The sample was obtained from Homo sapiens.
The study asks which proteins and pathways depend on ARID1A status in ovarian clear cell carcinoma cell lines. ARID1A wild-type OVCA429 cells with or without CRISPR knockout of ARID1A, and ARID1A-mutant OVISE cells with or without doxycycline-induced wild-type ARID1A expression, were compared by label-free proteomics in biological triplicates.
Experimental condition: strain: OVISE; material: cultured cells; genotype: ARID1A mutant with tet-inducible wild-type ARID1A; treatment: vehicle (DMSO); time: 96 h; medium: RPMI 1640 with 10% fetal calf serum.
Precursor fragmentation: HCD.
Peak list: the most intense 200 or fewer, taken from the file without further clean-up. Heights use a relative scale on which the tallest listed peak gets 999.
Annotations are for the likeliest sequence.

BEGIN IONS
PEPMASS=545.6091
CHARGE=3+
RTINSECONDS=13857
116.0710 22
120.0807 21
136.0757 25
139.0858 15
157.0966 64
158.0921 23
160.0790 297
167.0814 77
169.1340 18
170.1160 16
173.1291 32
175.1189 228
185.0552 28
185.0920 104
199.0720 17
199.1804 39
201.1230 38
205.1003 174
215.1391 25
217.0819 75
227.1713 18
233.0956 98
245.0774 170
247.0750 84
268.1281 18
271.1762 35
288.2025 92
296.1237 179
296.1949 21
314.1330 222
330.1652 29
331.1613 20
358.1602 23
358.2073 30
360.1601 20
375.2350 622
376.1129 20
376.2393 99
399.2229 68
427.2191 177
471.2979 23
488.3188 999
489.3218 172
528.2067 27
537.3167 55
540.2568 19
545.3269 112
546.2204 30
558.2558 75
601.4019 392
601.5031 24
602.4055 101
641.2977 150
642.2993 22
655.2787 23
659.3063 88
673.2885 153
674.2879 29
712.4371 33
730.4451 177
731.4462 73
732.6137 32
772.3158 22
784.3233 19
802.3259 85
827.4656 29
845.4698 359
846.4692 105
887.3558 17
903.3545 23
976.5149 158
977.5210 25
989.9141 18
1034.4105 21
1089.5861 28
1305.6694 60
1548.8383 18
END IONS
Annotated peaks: 175.12 y1, 288.20 y2, 375.24 y3, 488.32 y4, 601.40 y5, 730.45 y6, 845.47 y7, 976.51 y8, 1089.59 y9, 1305.67 y11, 233.10 b2, 659.31 b6, 1034.41 b9, 158.09 y1-NH3, 271.18 y2-NH3, 358.21 y3-NH3, 712.44 y6-H2O, 827.47 y7-H2O, 528.21 b5-H2O, 641.30 b6-H2O, 887.36 b8-H2O, 205.10 a2, 157.10 PS-CO internal, 167.08 PS-H2O internal, 173.13 IS-CO internal, 185.09 PS internal, 199.07 SE-H2O internal, 201.12 IS internal, 217.08 SE internal, 245.08 DE internal, 247.08 MD internal, 296.12 PSE-H2O internal, 314.13 PSE internal, 330.17 SEL internal, 358.16 DEI internal, 360.16 LMD internal, 427.22 PSEL internal, 558.26 PSELM internal, 673.29 PSELMD internal, 376.24 y3 13C, 489.32 y4 13C, 602.41 y5 13C, 642.30 b6-H2O 13C, 674.29 PSELMD internal 13C, 731.45 y6 13C, 846.47 y7 13C, 977.52 y8 13C
Proposed sequence: MTPSELMDEIISIR
Estimated confidence: confident, 99%
Also possible: none in contention
Elemental formula: C69H119N17O24S2
Calculated monoisotopic mass: 1633.8055 Da
Protein's organism: Homo sapiens
Measured neutral mass: 1633.805 Da
Residues the ladder does not order: M1-T2, S4-E5